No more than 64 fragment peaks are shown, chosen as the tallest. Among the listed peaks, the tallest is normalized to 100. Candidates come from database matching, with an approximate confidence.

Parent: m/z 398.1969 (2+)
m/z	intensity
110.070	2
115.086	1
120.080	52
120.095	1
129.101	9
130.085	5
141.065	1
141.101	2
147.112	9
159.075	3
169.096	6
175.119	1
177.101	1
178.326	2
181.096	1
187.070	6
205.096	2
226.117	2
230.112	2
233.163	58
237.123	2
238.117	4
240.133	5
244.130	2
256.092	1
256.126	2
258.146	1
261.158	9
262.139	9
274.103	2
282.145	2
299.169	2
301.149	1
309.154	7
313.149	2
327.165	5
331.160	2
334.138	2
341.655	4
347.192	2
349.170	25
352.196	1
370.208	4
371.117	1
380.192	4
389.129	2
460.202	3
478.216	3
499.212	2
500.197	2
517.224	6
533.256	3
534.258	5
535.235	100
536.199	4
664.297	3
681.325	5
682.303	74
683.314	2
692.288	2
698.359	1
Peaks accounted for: y1 at 147.11; y2 at 262.14; y3 at 349.17; y4 at 478.22; y5 at 535.24; y6 at 682.30; y6(2+) at 341.66; b2 at 261.16; b5 at 534.26; y1-18 at 129.10; y1-17 at 130.09; y2-18 at 244.13; y3-18 at 331.16; y4-18 at 460.20; y5-18 at 517.22; y6-18 at 664.30; a2 at 233.16; internal-GE-28 at 159.08; internal-FG-28 at 177.10; internal-GE at 187.07; internal-FG at 205.10; internal-GES-18 at 256.09; internal-GES at 274.10; internal-FGE at 334.14; internal-GESD at 389.13; immonium F at 120.08
Interpretation: LFGESDK
Certainty: 99%
Theoretical neutral mass: 794.3810 Da
Precursor mass error: -2.2 ppm
Share of listed intensity explained: 82%
Bonds covered: 6 of 6

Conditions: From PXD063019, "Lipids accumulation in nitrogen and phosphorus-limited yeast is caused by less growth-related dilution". Organisms in this study: Yarrowia lipolytica and Rhodotorula toruloides. Conditions of this sample: strain: IFO0880; material: cells; method: label-free data-dependent acquisition, Orbitrap Fusion Lumos. Enzymatic digestion was performed using trypsin. Peptide fragmentation: HCD.